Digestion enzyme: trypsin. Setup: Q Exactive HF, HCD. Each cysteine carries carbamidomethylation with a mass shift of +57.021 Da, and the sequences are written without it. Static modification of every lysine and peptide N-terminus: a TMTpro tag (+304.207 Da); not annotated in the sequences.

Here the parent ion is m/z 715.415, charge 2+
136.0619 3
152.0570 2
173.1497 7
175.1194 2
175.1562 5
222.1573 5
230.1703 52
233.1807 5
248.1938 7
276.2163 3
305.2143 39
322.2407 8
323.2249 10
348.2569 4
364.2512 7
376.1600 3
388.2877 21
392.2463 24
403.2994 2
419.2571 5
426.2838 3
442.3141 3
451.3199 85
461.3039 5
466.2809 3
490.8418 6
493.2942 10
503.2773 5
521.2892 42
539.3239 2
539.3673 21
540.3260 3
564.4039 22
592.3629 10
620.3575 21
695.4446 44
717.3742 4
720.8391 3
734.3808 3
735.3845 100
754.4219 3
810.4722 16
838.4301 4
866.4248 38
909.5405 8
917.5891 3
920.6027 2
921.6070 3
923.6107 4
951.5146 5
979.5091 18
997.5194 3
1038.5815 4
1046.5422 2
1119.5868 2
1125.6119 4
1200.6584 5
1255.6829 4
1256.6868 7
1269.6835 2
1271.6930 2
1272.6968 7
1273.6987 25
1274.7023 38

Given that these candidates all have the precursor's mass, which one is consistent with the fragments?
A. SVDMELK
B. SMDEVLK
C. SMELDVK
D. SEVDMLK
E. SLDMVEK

SEVDMLK, listed as D.

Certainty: 0.99
Fragment matches: 451.32 -> y1 | 564.40 -> y2 | 695.44 -> y3 | 810.47 -> y4 | 909.54 -> y5 | 1038.58 -> y6 | 392.25 -> b1 | 521.29 -> b2 | 620.36 -> b3 | 735.38 -> b4 | 866.42 -> b5 | 979.51 -> b6 | 503.28 -> b2-18 | 717.37 -> b4-18 | 364.25 -> a1 | 493.29 -> a2 | 592.36 -> a3 | 838.43 -> a5 | 951.51 -> a6 | 305.21 -> intact tag